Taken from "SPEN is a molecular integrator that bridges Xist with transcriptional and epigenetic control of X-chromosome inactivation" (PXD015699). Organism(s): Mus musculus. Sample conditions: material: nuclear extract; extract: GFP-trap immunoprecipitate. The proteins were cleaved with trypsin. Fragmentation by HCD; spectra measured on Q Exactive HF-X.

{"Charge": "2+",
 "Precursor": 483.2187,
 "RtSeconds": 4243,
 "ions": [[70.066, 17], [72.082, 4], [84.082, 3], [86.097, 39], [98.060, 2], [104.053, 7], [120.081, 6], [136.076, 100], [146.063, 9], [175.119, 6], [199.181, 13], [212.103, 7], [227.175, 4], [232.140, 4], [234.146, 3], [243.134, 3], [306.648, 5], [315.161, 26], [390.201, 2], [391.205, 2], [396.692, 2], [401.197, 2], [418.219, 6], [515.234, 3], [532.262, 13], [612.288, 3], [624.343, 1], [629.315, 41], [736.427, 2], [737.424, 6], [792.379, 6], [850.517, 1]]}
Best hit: (+42.01)-MYPNWGR
Assignment confidence: almost certain
Next best: none close
Chemical formula: C44H60N12O11S | Theoretical neutral mass: 964.4225 Da | Mass error: +0.3 ppm | Bond coverage: 6 of 6 | Source protein: YLP motif-containing protein 1 (Ylpm1, Q9R0I7) | Protein's organism: Mus musculus | Neutral mass: 964.423 Da | Order not fixed by the main ion series: none
Labelled peaks: 70.066 -> imm P, 104.053 -> imm M, 136.076 -> imm Y, 146.063 -> a1, 175.119 -> y1, 212.103 -> int. PN, 232.140 -> y2, 306.648 -> y5-NH3++, 315.161 -> y5++, 396.692 -> y6++, 401.197 -> y3-NH3, 418.219 -> y3, 515.234 -> y4-NH3, 532.262 -> y4, 612.288 -> y5-NH3, 629.315 -> y5, 792.379 -> y6